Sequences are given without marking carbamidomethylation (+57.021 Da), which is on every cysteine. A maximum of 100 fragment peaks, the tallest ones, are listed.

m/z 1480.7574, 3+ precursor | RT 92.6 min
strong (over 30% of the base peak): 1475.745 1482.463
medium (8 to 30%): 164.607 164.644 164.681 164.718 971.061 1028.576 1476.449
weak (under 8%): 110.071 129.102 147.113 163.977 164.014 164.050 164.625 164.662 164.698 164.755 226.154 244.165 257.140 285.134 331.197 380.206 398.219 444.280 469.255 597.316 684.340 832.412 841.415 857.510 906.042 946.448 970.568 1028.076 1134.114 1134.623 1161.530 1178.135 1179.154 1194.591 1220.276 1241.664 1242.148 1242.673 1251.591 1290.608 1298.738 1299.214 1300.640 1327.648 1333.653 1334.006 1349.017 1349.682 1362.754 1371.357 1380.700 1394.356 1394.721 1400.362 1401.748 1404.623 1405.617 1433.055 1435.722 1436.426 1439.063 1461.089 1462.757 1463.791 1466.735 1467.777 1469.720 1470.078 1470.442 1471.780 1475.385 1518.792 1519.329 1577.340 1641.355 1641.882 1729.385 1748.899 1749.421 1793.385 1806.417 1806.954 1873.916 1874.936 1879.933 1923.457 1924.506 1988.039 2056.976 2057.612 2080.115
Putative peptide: HFLAQSFNTNEDIAEKLQSPDDERKQIVTVEGGLSVISPK
Estimated probability: 90%
Mods: none
Chemical formula: C194H311N53O66
Precursor error: -2.4 ppm
Bond coverage: 16 of 39
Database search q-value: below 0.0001
Precursor neutral mass: 4439.250 Da
Explained peaks:
331.197 → y3
970.568 → y18++
285.134 → b2
244.165 → y2
1028.076 → y19++
597.316 → b5
380.206 → b3-H2O
469.255 → b4
110.071 → H immonium
1134.623 → y21++ isotope
857.510 → y9
257.140 → a2
398.219 → b3
444.280 → y4
684.340 → b6
1134.114 → y21++
129.102 → y1-H2O
1241.664 → y23++
147.113 → y1
906.042 → y17++
1404.623 → b12
226.154 → y2-H2O

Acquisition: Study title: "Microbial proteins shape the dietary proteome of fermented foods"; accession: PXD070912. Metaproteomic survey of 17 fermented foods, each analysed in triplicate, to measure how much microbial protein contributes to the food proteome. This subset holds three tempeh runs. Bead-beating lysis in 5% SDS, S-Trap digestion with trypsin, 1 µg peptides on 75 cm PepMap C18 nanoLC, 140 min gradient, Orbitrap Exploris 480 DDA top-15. Sample conditions: material: tempeh; extract: SDS lysate, S-Trap tryptic peptides. Cleavage enzyme: trypsin. Instrument: Orbitrap Exploris 480, HCD.